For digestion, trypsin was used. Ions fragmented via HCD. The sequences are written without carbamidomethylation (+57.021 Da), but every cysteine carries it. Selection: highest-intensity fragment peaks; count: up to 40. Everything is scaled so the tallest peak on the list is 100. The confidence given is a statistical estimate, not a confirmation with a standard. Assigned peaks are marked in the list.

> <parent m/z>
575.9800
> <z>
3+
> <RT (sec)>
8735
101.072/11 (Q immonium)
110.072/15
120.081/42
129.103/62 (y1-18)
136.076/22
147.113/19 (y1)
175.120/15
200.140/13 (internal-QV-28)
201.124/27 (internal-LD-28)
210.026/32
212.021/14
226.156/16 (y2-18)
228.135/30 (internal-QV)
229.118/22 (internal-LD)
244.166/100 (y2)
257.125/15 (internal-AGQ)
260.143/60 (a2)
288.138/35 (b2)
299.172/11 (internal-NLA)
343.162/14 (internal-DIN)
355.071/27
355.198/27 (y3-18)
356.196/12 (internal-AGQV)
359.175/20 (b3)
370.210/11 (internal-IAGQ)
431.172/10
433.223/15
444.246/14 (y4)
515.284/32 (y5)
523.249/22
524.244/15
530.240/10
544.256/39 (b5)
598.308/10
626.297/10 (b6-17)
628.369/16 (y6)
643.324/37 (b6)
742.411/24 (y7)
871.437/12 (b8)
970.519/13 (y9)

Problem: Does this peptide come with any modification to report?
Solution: Yes, this peptide carries carbamylation on the N-terminus.

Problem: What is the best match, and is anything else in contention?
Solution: [Carbamyl]-MIAGQVLDINLAAEPK
Estimated confidence: confident, 99%